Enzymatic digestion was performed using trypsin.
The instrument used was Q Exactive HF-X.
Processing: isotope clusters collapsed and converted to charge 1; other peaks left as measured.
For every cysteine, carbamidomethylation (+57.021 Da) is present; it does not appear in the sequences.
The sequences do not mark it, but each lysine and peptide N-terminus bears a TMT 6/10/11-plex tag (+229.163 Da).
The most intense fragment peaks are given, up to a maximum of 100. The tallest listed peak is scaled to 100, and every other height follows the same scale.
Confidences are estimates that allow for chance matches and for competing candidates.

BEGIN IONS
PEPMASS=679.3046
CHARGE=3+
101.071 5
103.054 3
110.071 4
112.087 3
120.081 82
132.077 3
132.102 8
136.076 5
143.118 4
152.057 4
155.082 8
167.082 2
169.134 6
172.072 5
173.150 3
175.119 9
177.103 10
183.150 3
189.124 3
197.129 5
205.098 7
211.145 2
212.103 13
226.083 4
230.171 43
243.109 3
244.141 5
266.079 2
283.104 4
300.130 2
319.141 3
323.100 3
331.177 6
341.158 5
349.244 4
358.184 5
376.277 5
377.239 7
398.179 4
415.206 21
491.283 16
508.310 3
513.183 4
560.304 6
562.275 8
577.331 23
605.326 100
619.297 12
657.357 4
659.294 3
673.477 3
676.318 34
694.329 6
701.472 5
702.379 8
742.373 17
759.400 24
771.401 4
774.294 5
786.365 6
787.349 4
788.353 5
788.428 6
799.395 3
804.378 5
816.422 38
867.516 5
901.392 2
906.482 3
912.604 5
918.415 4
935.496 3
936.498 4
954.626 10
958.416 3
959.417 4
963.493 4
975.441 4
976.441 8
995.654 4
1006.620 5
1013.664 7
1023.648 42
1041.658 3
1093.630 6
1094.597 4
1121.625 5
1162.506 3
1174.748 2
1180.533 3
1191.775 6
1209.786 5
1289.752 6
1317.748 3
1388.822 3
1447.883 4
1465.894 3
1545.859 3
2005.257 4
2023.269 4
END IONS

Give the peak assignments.
175.119 is y1, 513.183 is y4, 774.294 is y7, 377.239 is b1, 491.283 is b3, 605.326 is b4, 702.379 is b5, 759.400 is b6, 816.422 is b7, 963.493 is b8, 244.141 is y2-H3PO4, 358.184 is y3-H3PO4, 415.206 is y4-H3PO4, 562.275 is y5-H3PO4, 619.297 is y6-H3PO4, 676.318 is y7-H3PO4, 804.378 is y8-H3PO4, 918.415 is y9-H3PO4, 975.441 is y10-H3PO4, 742.373 is b6-NH3, 799.395 is b7-NH3, 349.244 is a1, 577.331 is a4, 788.428 is a7, 935.496 is a8, 155.082 is int PG, 172.072 is int GN, 177.103 is int GF-CO, 205.098 is int GF, 212.103 is int NP, 243.109 is int NQ, 300.130 is int GNQ, 319.141 is int FGN, 101.071 is imm Q, 112.087 is imm R-NH3, 120.081 is imm F, 230.171 is intact tag

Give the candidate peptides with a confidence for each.
- FGGNPGGFGNQGGFGNS[+79.9663]R, firm, 99%